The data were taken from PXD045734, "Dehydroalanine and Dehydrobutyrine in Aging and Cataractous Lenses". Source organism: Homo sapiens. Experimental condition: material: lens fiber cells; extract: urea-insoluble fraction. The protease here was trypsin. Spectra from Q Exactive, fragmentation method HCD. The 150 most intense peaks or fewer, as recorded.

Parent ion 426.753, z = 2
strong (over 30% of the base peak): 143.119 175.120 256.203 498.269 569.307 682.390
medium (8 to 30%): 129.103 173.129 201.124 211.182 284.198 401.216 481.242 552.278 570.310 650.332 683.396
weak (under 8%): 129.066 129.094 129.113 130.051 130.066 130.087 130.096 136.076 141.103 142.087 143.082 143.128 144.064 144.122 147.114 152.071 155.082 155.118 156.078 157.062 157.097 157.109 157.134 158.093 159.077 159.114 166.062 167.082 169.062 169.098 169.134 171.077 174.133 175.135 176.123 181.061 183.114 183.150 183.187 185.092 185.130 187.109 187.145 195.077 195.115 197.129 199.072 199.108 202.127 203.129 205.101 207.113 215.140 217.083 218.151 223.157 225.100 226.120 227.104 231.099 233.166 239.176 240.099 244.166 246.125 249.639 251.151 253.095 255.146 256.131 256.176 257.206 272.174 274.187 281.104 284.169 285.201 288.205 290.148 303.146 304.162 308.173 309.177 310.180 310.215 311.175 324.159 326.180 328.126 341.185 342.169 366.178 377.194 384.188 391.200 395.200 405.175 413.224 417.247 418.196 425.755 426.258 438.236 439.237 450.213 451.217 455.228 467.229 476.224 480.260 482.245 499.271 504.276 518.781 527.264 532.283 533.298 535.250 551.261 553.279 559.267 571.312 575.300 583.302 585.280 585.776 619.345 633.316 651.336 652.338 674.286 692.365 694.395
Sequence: (+57.02)-IIAPPER (prob. 0.90)
Modified residues: carbamidomethylation on the N-terminus | Elemental formula: C38H65N11O11 | Monoisotopic mass: 851.4865 Da | Bond coverage: 6 of 6 | Order not shown by the fragments: none
Fragment annotation: y1 = 175.12, y2 = 304.16, y3 = 401.22, y4 = 498.27, y4++ = 249.64, y5 = 569.31, y6 = 682.39, b2 = 284.20, y1-H2O = 157.11, y1-NH3 = 158.09, y3-NH3 = 384.19, y4-H2O = 480.26, y4-NH3 = 481.24, y5-NH3 = 552.28, a1 = 143.12, a2 = 256.20, int. AP-CO = 141.10, int. IA-CO = 157.13, int. AP = 169.10, int. IA = 185.13, int. PP = 195.12, int. PE-CO = 199.11, int. PE = 227.10, int. PPE = 324.16, immonium R = 129.11, a1 isotope = 144.12, y1 isotope = 176.12, a2 isotope = 257.21, b2 isotope = 285.20, y4-NH3 isotope = 482.25, y4 isotope = 499.27, y5-NH3 isotope = 553.28, y5 isotope = 570.31, y5 2nd isotope = 571.31, y6 isotope = 683.40